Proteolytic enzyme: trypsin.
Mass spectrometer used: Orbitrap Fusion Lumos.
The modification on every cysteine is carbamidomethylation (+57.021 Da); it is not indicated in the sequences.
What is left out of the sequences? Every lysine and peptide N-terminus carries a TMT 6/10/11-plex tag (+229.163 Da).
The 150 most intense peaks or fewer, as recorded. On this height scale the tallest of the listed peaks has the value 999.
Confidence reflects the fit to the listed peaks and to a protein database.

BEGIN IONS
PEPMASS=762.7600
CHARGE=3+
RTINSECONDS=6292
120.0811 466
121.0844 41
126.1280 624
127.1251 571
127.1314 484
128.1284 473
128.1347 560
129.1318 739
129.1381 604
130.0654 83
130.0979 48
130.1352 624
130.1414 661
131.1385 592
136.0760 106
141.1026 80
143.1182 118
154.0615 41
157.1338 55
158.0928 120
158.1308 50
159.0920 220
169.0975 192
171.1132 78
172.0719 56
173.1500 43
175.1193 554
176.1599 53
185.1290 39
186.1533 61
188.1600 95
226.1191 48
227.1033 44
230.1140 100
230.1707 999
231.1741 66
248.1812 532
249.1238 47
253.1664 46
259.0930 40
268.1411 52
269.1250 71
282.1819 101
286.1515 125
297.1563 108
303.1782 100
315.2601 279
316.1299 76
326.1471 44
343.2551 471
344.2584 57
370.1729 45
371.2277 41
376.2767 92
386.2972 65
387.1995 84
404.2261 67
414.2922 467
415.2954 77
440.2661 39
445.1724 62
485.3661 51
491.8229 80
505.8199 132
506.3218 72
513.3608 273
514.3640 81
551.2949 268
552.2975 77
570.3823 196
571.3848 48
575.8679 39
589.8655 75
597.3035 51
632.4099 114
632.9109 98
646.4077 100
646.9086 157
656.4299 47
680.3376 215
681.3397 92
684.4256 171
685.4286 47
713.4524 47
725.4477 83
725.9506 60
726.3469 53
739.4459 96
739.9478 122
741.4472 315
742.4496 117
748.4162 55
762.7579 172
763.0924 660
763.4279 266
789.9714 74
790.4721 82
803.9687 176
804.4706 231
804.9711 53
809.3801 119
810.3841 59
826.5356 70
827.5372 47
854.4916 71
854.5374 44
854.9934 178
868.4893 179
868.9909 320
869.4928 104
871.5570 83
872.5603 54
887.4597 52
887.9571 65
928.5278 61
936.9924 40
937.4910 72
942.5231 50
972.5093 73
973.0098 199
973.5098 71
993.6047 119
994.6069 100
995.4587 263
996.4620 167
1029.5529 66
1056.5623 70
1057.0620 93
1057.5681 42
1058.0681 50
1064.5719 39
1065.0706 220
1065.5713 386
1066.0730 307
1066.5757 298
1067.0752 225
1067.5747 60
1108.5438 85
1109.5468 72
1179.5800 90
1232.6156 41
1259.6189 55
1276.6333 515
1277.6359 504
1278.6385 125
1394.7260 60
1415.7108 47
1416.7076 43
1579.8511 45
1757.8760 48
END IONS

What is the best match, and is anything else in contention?
LAVGNGLRPAIWEEFTQR - 99%

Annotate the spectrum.
175.1193,y1
303.1782,y2
404.2261,y3
551.2949,y4
680.3376,y5
809.3801,y6
995.4587,y7
1108.5438,y8
1179.5800,y9
1276.6333,y10
887.4597,y15^2
936.9924,y16^2
972.5093,y17^2
343.2551,b1
414.2922,b2
513.3608,b3
570.3823,b4
684.4256,b5
741.4472,b6
854.5374,b7
505.8199,b8^2
589.8655,b10^2
646.4077,b11^2
739.4459,b12^2
803.9687,b13^2
868.4893,b14^2
158.0928,y1-17
286.1515,y2-17
387.1995,y3-17
1259.6189,y10-17
1415.7108,y11-17
993.6047,b8-17
315.2601,a1
386.2972,a2
485.3661,a3
656.4299,a5
713.4524,a6
826.5356,a7
762.7579,precursor^3
141.1026,int. PA-28
143.1182,int. AV-28
157.1338,int. AI-28
169.0975,int. PA
171.1132,int. AV
172.0719,int. GN
185.1290,int. AI
230.1140,int. TQ
249.1238,int. FT
259.0930,int. EE
282.1819,int. PAI
316.1299,int. WE
445.1724,int. WEE
597.3035,int. PAIWE
726.3469,int. PAIWEE
120.0811,imm. F
159.0920,imm. W
230.1707,intact tag
126.1280,reporter
127.1251,reporter
127.1314,reporter
128.1284,reporter
128.1347,reporter
129.1318,reporter
129.1381,reporter
130.1352,reporter
130.1414,reporter
131.1385,reporter
121.0844,imm. F M+1
231.1741,intact tag M+1
344.2584,b1 M+1
415.2954,b2 M+1
506.3218,b8^2 M+1
514.3640,b3 M+1
552.2975,y4 M+1
571.3848,b4 M+1
646.9086,b11^2 M+1
681.3397,y5 M+1
685.4286,b5 M+1
739.9478,b12^2 M+1
742.4496,b6 M+1
804.4706,b13^2 M+1
804.9711,b13^2 M+2
810.3841,y6 M+1
827.5372,a7 M+1
868.9909,b14^2 M+1
869.4928,b14^2 M+2
887.9571,y15^2 M+1
937.4910,y16^2 M+1
994.6069,b8-17 M+1
996.4620,y7 M+1
1109.5468,y8 M+1
1277.6359,y10 M+1
1278.6385,y10 M+2
1416.7076,y11-17 M+1

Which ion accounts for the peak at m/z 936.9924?
The ion observed at m/z 936.9924 is y16^2. It represents the last 16 residues (VGNGLRPAIWEEFTQR), charge 2+.